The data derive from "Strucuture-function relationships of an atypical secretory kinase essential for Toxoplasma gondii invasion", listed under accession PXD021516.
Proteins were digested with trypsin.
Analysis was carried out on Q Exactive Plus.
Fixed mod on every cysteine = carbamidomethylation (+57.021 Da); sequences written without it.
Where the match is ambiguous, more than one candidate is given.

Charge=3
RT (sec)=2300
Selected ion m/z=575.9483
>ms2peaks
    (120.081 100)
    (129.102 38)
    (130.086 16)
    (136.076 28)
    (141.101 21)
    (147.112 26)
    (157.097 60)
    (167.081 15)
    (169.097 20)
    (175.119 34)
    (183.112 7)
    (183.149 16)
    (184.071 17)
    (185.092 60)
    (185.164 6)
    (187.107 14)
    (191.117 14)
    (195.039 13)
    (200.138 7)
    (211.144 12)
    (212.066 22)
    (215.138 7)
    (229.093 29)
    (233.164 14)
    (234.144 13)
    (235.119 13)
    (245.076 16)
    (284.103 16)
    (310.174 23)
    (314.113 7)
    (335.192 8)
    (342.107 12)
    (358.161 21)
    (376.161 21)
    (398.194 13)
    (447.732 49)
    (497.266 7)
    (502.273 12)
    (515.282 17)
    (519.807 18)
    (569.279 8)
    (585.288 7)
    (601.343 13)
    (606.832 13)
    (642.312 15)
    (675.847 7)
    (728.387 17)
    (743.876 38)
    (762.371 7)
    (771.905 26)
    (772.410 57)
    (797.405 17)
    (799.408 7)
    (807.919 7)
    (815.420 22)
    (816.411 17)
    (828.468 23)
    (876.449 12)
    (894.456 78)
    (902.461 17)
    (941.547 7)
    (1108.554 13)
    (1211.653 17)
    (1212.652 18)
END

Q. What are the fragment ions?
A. 147.11 (y1) | 310.17 (y2) | 797.41 (y6) | 894.46 (y7) | 447.73 (y7²⁺) | 497.27 (y8²⁺) | 1108.55 (y9) | 675.85 (y11²⁺) | 229.09 (b2) | 376.16 (b3) | 129.10 (y1-H2O) | 130.09 (y1-NH3) | 876.45 (y7-H2O) | 212.07 (b2-NH3) | 358.16 (int(LED)) | 585.29 (int(PTEKE)) | 120.08 (imm(F)) | 136.08 (imm(Y))

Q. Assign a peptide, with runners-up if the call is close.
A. NNFLEDVPTEKEYK (confident, 99%)